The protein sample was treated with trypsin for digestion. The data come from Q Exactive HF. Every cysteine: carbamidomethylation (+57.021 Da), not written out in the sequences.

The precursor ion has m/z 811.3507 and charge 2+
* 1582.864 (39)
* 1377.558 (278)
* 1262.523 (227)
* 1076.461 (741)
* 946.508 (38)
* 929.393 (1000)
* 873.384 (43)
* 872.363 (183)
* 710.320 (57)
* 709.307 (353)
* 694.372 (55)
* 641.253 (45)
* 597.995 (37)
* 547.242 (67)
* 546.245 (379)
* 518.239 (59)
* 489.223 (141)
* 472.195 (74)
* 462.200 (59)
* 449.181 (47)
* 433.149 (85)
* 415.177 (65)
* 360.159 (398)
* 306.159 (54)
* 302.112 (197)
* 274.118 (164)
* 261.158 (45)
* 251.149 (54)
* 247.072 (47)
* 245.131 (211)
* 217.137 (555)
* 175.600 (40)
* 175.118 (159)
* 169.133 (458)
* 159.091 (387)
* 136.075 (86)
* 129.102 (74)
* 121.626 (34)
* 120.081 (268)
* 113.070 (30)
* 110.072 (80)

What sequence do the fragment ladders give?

In neutral form, the 2+ precursor at m/z 811.3507 has a mass of 1620.687 Da.

y ions in order from the C-terminus, measured from water plus a proton (19.018):
y1 175.118: +156.100 = R
y ion 489.223: +314.105 = a stretch of undetermined residues
y ion 709.307: +220.084 = a gap that could be G + Y
y ion 872.363: +163.056 = Y
y ion 929.393: +57.030 = G
y ion 1262.523: +333.130 = a gap that could be F + W, or M(+15.99) + W
y ion 1377.558: +115.035 = D
From the final y ion to the whole peptide (MH+): 244.14 = a gap that could be F + P, or L/I + M

b-ion ladder, read starting at the N-terminus, from a single proton (1.007):
b2 245.131: +244.124 = a gap that could be F + P, or L/I + M
b3 360.159: +115.028 = D
b4 546.245: +186.086 = W
b ion 1076.461: +530.216 = a stretch of undetermined residues

Joining the ladders at b 546.245 and y 929.393: 147.06 = F
Joining the ladders at b 1076.461 and y 709.307: 163.07 = Y
Joining the ladders at b 1076.461 and y 489.223: 57.02 = G

These steps get as far as [244.124]DWFGYYG[314.105]R, leaving the gaps open.

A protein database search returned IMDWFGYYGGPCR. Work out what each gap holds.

- IM: calculated 244.125, observed 244.124
- GPC(cam): calculated 314.105, observed 314.105
Calculated mass 1620.685 Da; observed 1620.687 Da.

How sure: firm
Peak identities: {"175.118": "y1", "489.223": "y4", "709.307": "y6", "872.363": "y7", "929.393": "y8", "1262.523": "y10", "1377.558": "y11", "245.131": "b2", "360.159": "b3", "546.245": "b4", "1076.461": "b8", "415.177": "y3-NH3", "472.195": "y4-NH3", "217.137": "a2", "518.239": "a4", "247.072": "internal-MD", "274.118": "internal-DW-CO", "302.112": "internal-DW", "449.181": "internal-DWF", "120.081": "Imm-F", "136.075": "Imm-Y", "159.091": "Imm-W"}